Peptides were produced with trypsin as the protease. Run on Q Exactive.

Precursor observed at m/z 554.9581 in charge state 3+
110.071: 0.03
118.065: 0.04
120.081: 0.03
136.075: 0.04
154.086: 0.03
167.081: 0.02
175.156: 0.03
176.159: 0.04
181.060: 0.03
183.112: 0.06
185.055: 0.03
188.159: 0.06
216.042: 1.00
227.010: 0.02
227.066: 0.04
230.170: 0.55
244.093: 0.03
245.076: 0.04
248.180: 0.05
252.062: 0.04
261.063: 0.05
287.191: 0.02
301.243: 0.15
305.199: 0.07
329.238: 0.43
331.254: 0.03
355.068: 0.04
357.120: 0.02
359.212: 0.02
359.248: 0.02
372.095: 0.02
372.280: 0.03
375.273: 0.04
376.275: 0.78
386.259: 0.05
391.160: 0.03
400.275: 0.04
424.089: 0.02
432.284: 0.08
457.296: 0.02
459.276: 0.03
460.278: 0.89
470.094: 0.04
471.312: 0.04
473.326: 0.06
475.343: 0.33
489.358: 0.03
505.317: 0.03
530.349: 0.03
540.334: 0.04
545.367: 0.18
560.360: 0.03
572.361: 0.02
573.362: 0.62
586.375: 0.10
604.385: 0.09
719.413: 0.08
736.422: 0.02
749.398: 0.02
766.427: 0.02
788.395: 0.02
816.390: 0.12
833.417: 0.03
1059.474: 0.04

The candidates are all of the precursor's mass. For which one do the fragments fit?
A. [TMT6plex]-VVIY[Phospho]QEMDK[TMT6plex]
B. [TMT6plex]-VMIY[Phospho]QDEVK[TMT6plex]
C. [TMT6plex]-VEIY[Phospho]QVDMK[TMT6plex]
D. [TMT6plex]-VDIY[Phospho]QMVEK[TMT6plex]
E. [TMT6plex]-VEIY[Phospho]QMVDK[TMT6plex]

B. How many b and y ions match? 2 for A, 9 for B, 2 for C, 5 for D and 2 for E.

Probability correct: 99%
Fragment annotation: 136.075 -> Y immonium, 216.042 -> Y(ph) immonium, 227.066 -> int DE-H2O, 230.170 -> intact tag, 244.093 -> int QD, 245.076 -> int DE, 301.243 -> a1, 329.238 -> b1, 357.120 -> int IY[Phospho], 359.248 -> y1-NH3, 372.095 -> int Y[Phospho]Q, 376.275 -> y1, 432.284 -> a2, 460.278 -> b2, 475.343 -> y2, 545.367 -> a3, 573.362 -> b3, 586.375 -> y3-H2O, 604.385 -> y3, 719.413 -> y4, 788.395 -> a4, 816.390 -> b4, 1059.474 -> b6